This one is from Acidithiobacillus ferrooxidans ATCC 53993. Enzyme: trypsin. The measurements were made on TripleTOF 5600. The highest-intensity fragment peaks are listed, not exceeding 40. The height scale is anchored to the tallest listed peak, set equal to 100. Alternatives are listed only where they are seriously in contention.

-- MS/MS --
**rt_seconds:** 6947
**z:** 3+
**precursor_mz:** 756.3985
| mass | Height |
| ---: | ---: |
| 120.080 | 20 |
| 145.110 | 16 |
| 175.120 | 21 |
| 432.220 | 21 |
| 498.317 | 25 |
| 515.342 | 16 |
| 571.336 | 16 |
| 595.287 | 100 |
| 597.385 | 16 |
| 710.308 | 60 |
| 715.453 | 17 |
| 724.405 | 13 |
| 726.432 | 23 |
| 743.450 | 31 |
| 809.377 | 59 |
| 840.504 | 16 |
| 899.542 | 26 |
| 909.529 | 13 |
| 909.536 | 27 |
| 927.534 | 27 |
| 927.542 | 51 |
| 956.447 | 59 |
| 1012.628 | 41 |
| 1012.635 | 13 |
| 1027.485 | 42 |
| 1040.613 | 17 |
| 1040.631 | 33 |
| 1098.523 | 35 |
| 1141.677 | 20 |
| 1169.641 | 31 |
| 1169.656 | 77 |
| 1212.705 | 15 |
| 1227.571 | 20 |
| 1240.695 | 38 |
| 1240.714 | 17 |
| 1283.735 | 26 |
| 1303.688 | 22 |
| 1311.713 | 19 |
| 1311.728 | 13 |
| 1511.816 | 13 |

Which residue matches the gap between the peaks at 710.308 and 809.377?
For a gap of 99.069, the match is valine (V), with residue mass 99.068.

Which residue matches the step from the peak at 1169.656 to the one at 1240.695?
The two peaks differ by 71.039; this matches alanine (A), residue mass 71.037.

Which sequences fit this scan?
[+144.1021]-ITRVEPSLEAAFVDYGAER
Assignment confidence: secure

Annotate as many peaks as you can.
120.080 -> immonium F; 145.110 -> intact tag; 175.120 -> y1; 432.220 -> y4; 498.317 -> b3-17; 515.342 -> b3; 595.287 -> y5; 597.385 -> b4-17; 710.308 -> y6; 715.453 -> a5; 726.432 -> b5-17; 743.450 -> b5; 809.377 -> y7; 840.504 -> b6; 899.542 -> a7; 909.529 -> b7-18; 927.534 -> b7; 956.447 -> y8; 1012.628 -> a8; 1027.485 -> y9; 1040.613 -> b8; 1098.523 -> y10; 1169.656 -> b9; 1212.705 -> a10; 1227.571 -> y11; 1240.695 -> b10; 1283.735 -> a11; 1311.728 -> b11

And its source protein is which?
Ribonuclease E (rne, A0A2W1JZW1), residues 46 to 64 (shared; other genes: 1).

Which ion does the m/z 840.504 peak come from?
The peak at m/z 840.504 comes from b6, that is, the first 6 residues (ITRVEP), charge 1+.

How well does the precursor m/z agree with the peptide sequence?
Referenced to the computed m/z of 756.3978, the error is +0.9 ppm.

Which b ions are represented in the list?
b3, b5, b6, b7, b8, b9, b10 and b11.